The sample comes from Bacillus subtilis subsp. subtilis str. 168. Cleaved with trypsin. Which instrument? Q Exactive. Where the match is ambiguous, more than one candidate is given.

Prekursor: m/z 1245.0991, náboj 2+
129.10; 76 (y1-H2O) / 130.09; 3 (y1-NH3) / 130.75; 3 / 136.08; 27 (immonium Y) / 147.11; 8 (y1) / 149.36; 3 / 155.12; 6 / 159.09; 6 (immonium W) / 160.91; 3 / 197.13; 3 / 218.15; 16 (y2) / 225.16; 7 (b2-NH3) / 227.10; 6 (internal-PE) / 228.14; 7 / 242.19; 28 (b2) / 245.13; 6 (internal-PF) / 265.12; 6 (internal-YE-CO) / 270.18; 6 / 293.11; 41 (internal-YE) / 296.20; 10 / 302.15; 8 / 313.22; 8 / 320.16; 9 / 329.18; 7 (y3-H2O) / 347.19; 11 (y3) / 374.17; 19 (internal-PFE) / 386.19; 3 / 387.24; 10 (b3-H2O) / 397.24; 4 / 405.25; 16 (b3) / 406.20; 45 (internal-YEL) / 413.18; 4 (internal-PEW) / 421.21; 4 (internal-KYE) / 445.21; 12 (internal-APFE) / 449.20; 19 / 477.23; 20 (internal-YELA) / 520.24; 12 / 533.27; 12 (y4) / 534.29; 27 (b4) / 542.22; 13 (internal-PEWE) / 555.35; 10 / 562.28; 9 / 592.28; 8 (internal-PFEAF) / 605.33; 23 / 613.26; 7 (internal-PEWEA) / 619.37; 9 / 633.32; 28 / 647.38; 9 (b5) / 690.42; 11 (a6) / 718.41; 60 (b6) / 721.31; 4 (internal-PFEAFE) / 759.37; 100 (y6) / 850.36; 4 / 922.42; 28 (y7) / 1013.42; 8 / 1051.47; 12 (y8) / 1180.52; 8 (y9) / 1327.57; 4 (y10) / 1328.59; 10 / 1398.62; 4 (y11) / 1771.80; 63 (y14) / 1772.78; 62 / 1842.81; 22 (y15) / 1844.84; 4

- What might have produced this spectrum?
  LKYELAPFEAFEEYPEWEAK (confidence 99%)

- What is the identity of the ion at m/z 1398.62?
  Identity of m/z 1398.62: y11 - the last 11 residues (AFEEYPEWEAK), charge 1+.

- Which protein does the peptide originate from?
  Aminopeptidase AmpS (ampS, P39762), residues 67 to 86.